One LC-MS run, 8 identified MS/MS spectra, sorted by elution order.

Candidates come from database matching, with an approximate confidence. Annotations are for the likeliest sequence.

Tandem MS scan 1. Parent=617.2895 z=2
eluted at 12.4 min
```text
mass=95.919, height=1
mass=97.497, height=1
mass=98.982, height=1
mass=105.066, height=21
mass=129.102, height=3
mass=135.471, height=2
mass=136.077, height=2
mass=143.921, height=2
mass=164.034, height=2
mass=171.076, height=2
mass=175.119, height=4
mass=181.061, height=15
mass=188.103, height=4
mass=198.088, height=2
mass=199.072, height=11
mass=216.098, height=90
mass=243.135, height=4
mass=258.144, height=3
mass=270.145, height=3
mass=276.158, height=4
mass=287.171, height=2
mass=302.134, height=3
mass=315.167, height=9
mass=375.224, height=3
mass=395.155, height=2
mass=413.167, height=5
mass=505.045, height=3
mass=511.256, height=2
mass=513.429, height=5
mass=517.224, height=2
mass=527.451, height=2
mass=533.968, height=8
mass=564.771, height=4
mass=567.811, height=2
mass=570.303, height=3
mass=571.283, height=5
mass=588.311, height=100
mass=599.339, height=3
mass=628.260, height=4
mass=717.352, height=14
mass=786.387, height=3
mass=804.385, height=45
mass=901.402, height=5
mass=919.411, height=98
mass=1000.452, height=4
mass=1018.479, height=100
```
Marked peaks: y1 (175.119) | a2 (188.103) | b2-H2O (198.088) | b2-NH3 (199.072) | b2 (216.098) | a3 (287.171) | int. VDS (302.134) | b3 (315.167) | b4-NH3 (413.167) | b5 (517.224) | y11-H2O 2+ (564.771) | y6-H2O (570.303) | y6-NH3 (571.283) | y6 (588.311) | b6-H2O (628.260) | y7 (717.352) | y8 (804.385) | y9-H2O (901.402) | y9 (919.411) | y10 (1018.479)
Top candidate: SQVDSEPGSATR [99%]

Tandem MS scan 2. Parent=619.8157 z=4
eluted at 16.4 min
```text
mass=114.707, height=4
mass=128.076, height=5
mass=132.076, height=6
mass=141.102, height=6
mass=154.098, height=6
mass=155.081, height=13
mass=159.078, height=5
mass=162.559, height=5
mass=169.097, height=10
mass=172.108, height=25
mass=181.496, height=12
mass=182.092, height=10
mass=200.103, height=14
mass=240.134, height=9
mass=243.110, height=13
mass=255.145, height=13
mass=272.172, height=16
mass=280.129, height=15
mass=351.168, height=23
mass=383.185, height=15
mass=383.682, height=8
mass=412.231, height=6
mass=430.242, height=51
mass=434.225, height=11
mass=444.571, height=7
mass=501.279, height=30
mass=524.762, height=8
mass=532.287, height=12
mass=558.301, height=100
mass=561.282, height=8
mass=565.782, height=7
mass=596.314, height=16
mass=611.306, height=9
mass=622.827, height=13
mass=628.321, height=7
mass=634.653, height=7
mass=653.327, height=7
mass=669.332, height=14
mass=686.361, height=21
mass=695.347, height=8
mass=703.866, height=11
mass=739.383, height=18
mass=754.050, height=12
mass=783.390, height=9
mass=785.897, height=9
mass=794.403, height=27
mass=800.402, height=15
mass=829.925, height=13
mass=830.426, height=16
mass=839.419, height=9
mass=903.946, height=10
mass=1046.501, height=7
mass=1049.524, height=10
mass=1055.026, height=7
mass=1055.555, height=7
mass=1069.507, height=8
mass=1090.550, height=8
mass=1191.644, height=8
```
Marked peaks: y2-NH3 2+ (128.076) | int. AP-CO (141.102) | int. AS (159.078) | int. AP (169.097) | a2 (172.108) | b2-H2O (182.092) | b2 (200.103) | int. APA (240.134) | int. NQ (243.110) | y2-NH3 (255.145) | y2 (272.172) | b3-NH3 (280.129) | b4-NH3 (351.168) | y4-H2O (412.231) | y4 (430.242) | y5 (501.279) | y6 (558.301) | b12-H2O 2+ (622.827) | y7-NH3 (669.332) | y7 (686.361) | b16-H2O 2+ (794.403) | y8 (800.402) | b17-H2O 2+ (829.925) | b17-H2O 2+ isotope (830.426) | y17-NH3 2+ (839.419) | y21 2+ (1055.026) | y12-NH3 (1069.507) | y22 2+ (1090.550)
Top candidate: QAPAASQQQRPVQTGGANQGAGTPR [90%]

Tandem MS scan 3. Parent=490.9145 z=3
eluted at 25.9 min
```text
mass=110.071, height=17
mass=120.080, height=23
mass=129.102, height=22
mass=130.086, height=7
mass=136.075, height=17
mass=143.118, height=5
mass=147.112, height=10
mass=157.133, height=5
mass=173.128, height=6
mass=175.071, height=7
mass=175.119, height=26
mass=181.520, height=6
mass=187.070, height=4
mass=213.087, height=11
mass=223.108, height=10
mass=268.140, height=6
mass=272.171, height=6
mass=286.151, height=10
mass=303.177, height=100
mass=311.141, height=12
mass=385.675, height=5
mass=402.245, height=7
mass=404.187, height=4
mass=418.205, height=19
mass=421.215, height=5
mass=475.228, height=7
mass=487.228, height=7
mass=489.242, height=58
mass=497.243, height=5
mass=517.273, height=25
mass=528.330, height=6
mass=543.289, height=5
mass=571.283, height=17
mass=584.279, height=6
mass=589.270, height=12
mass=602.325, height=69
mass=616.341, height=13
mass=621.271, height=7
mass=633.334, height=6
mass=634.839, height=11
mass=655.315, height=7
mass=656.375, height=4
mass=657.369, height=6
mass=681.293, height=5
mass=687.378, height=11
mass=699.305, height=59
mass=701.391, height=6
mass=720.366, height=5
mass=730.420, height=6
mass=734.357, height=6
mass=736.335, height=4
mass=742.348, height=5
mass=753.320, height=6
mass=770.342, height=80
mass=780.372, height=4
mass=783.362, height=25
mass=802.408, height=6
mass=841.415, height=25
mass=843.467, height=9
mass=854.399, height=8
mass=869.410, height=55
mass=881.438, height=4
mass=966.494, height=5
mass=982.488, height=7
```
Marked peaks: a2 (175.071) | y1 (175.119) | int. DA (187.070) | int. PD (213.087) | y2-NH3 (286.151) | y2 (303.177) | b7 2+ (385.675) | y3 (418.205) | b4 (487.228) | y4 (489.242) | int. QRPD (497.243) | b5 (584.279) | y5 (602.325) | y11 2+ (634.839) | b6-H2O (681.293) | b6 (699.305) | y6 (701.391) | a7 (742.348) | b7-NH3 (753.320) | b7 (770.342) | a8 (841.415) | b8 (869.410) | y9-H2O (966.494) | b9 (982.488)
Top candidate: DSQRPDAVLADQR [99%]

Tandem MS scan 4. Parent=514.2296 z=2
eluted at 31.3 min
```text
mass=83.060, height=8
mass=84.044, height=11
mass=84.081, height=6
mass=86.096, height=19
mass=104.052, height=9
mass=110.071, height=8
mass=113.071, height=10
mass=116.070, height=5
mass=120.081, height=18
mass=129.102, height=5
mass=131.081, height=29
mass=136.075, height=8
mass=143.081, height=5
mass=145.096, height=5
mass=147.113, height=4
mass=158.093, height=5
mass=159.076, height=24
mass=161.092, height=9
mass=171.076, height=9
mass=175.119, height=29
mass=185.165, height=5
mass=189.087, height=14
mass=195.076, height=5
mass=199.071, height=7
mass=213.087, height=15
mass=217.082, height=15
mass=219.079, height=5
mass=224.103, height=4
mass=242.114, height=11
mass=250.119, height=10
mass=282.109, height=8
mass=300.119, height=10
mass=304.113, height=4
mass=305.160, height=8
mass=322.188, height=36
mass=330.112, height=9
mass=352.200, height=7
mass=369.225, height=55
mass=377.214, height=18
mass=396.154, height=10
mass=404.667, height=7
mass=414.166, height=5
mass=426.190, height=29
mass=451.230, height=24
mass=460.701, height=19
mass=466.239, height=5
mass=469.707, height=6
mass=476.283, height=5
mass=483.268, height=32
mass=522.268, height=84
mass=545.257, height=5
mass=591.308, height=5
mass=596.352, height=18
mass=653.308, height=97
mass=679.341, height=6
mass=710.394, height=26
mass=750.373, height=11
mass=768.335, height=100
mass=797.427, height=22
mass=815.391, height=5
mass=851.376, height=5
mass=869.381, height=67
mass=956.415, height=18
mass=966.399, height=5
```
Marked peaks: E-H2O immonium (84.044) | M immonium (104.052) | F immonium (120.081) | a2 (131.081) | y1-NH3 (158.093) | b2 (159.076) | int. ST-CO (161.092) | int. ST-H2O (171.076) | y1 (175.119) | int. ST (189.087) | int. TD-H2O (199.071) | int. TD (217.082) | b3-H2O (242.114) | int. STD (304.113) | y2-NH3 (305.160) | y2 (322.188) | y7-H2O 2+ (426.190) | y3 (451.230) | y8-H2O 2+ (469.707) | y4 (522.268) | y5 (653.308) | y6 (768.335) | y7-H2O (851.376) | y7 (869.381) | y8 (956.415)
Top candidate: ASTDMAEFR [99%]

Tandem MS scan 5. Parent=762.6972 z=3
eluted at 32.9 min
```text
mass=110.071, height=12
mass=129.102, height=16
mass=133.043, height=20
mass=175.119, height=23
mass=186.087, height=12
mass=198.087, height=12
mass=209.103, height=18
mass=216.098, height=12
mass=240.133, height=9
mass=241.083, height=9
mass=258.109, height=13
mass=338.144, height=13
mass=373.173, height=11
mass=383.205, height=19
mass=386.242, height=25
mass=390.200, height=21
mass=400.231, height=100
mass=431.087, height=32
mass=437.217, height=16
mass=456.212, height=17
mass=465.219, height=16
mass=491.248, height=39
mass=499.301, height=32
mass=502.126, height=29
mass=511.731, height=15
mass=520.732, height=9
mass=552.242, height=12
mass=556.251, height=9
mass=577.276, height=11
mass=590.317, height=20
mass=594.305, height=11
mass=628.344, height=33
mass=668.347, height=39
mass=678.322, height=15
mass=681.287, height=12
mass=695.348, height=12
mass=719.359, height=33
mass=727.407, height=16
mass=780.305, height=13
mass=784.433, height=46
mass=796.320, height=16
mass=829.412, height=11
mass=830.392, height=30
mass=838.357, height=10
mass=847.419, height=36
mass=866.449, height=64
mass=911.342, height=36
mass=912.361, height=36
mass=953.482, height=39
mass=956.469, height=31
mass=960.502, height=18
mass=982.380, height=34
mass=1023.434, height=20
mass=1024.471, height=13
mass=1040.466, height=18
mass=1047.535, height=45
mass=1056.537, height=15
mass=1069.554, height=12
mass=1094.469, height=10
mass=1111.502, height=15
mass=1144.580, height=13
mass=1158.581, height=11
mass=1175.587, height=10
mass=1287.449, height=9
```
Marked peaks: H immonium (110.071) | y1-H2O (129.102) | C(cam) immonium (133.043) | b2-H2O (198.087) | b2 (216.098) | y3-NH3 (373.173) | y3 (390.200) | y4 (491.248) | b9-H2O 2+ (511.731) | b9 2+ (520.732) | b10 2+ (556.251) | b5-NH3 (577.276) | y5 (590.317) | b5 (594.305) | b6-NH3 (678.322) | b6 (695.348) | y6 (719.359) | y7-H2O (829.412) | y7-NH3 (830.392) | b7-NH3 (838.357) | y7 (847.419) | y8 (960.502) | b9-NH3 (1023.434) | b9 (1040.466) | y9 (1047.535) | b10-NH3 (1094.469) | b10 (1111.502) | y10-NH3 (1158.581) | y10 (1175.587)
Top candidate: QSIHQTC(cam)GQAQSLQEVTNEK [99%]

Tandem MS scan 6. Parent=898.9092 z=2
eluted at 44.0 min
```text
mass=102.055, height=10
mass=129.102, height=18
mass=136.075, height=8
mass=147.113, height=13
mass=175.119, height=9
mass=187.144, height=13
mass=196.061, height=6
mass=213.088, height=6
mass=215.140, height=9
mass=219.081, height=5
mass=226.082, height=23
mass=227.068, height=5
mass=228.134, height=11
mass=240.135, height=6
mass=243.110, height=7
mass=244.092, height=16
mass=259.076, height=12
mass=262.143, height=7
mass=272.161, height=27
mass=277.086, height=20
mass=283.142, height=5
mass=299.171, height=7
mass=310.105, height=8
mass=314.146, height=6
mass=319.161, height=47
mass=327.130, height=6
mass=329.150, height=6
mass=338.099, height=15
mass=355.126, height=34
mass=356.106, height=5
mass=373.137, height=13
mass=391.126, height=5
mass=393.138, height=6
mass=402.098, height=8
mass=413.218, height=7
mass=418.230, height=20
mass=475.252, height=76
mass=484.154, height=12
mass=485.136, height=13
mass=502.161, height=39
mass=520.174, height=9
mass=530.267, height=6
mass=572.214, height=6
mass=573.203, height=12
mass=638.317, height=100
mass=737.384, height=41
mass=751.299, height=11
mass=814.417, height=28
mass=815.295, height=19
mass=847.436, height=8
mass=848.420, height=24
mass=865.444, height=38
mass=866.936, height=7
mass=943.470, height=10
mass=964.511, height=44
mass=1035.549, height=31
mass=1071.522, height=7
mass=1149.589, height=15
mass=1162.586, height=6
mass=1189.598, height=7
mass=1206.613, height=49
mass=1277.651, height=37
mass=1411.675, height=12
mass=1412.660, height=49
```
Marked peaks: a1 (102.055) | y1-H2O (129.102) | Y immonium (136.075) | y1 (147.113) | int. M(ox)A (219.081) | b2-H2O (226.082) | b2-NH3 (227.068) | int. VQ (228.134) | int. AGN (243.110) | b2 (244.092) | int. EM(ox)-H2O (259.076) | y2 (262.143) | int. EM(ox) (277.086) | int. AVQ (299.171) | int. AGNA (314.146) | y3 (319.161) | b3-H2O (355.126) | b3-NH3 (356.106) | b3 (373.137) | int. NEM(ox) (391.126) | int. NAVQ (413.218) | y4 (418.230) | y5 (475.252) | b4-H2O (502.161) | b4 (520.174) | b5-H2O (573.203) | y6 (638.317) | y7 (737.384) | b8-H2O (815.295) | y8-H2O (847.436) | y8-NH3 (848.420) | y8 (865.444) | y9 (964.511) | y10 (1035.549) | y11 (1149.589) | y12 (1206.613) | y13 (1277.651)
Top candidate: ENEM(ox)AGNAVQVYGVGDK [99%]

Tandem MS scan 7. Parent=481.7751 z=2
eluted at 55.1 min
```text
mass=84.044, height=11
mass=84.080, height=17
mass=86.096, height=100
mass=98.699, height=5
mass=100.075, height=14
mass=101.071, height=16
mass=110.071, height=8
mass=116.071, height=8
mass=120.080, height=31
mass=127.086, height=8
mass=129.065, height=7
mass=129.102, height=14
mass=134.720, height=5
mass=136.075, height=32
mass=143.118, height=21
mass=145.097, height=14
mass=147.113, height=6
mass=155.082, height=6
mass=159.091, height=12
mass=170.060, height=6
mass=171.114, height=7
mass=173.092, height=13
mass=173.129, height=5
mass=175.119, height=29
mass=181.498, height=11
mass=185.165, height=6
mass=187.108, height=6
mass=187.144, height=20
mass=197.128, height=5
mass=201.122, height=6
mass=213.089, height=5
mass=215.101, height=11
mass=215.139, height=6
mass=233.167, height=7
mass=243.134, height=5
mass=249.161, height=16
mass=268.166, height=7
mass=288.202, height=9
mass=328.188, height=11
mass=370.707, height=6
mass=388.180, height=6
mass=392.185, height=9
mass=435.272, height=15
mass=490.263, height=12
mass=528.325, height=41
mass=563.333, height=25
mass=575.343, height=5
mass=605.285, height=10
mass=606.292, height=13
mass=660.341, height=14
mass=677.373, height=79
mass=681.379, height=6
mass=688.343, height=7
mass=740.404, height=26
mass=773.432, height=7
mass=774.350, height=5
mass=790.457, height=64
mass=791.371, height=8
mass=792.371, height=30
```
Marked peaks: Q-NH3 immonium (84.044) | L/I immonium (86.096) | Q immonium (101.071) | F immonium (120.080) | a2 (145.097) | b2-H2O (155.082) | b2 (173.092) | y1 (175.119) | int. TL-CO (187.144) | int. TL-H2O (197.128) | int. TL (215.139) | b3-H2O (268.166) | y2 (288.202) | y3 (435.272) | y4 (563.333) | y5-NH3 (660.341) | y5 (677.373) | y6-NH3 (773.432) | y6 (790.457)
Top candidate: ATLNQFLR [99%]

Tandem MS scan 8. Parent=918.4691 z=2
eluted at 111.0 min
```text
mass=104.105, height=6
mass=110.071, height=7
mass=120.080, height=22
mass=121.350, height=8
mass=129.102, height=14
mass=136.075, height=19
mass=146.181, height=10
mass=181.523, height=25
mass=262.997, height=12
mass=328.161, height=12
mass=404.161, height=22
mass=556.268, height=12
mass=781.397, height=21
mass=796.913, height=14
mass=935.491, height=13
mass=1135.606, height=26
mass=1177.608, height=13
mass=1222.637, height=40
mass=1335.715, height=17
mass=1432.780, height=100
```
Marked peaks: F immonium (120.080) | b3 (404.161) | y13 2+ (796.913) | y9 (1135.606) | y10 (1222.637) | y11 (1335.715) | y12 (1432.780)
Top candidate: DKC(cam)PLSC(cam)AVWLALFR [90%]

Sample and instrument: The sample derives from Toxoplasma gondii ME49. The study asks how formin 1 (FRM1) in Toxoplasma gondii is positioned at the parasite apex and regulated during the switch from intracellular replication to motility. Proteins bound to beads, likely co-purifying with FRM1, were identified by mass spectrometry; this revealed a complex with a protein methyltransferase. Experimental condition: strain: ME49; extract: in-gel tryptic digest. The sample was digested using trypsin. These spectra were measured on Orbitrap Eclipse.